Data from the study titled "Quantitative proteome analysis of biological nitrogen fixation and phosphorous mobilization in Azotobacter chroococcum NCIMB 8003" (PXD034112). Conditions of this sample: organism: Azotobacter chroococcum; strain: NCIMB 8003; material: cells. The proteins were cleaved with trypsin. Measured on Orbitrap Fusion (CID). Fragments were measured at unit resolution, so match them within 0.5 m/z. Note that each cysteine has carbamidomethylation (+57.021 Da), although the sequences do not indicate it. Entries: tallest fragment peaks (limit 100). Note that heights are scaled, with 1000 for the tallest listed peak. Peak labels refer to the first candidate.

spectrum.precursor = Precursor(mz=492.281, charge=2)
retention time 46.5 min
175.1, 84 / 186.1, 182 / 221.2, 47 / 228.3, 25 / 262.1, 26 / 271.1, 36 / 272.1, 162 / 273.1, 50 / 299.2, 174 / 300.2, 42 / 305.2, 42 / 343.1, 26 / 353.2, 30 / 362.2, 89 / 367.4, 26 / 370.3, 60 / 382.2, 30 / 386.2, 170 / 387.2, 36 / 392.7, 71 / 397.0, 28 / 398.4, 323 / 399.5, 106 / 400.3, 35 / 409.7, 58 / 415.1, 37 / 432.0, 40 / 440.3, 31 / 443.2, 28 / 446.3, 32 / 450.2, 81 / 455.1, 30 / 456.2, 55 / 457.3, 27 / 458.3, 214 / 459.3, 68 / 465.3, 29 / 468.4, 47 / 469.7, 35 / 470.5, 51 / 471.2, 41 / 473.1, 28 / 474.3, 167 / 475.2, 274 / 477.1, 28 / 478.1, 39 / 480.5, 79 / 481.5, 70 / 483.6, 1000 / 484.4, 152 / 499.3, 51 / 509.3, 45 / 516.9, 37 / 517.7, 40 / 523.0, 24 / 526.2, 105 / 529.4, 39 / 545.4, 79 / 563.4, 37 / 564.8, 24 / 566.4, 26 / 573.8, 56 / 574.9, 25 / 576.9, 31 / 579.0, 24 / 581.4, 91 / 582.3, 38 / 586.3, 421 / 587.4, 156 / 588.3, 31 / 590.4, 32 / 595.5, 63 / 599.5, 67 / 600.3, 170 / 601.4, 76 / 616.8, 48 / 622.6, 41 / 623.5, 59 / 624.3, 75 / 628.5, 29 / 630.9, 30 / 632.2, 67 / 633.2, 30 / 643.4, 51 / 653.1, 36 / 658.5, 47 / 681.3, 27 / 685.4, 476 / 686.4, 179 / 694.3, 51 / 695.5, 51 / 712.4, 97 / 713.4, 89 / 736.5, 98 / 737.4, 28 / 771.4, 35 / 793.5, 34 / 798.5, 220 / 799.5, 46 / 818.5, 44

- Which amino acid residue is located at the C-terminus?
  That is arginine (R).

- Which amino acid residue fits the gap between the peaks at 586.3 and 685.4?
  The observed gap, 99.1, agrees with the residue mass of valine (V), 99.1.

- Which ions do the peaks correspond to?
  175.1 is y1 +R, 272.1 is y2 +P, 458.3 is y3 +W, 529.4 is y4 +A, 586.3 is y5 +G, 685.4 is y6 +V, 798.5 is y7 +I, 186.1 is b2 +GQ, 299.2 is b3 +I, 398.4 is b4 +V, 526.2 is b6 +GA, 712.4 is b7 +W, 509.3 is b6-NH3, 694.3 is b7-H2O, 483.6 is p-H2O++, 399.5 is b4 13C, 459.3 is y3 13C, 587.4 is y5 13C, 686.4 is y6 13C, 799.5 is y7 13C

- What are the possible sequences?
  GQIVGAWPR
Confidence in the match: 99%

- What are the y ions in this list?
  y1, y2, y3, y4, y5, y6 and y7.

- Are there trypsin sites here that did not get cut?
  No missed sites.

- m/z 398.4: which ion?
  Identity of m/z 398.4: b4 - the first 4 residues (GQIV), charge 1+.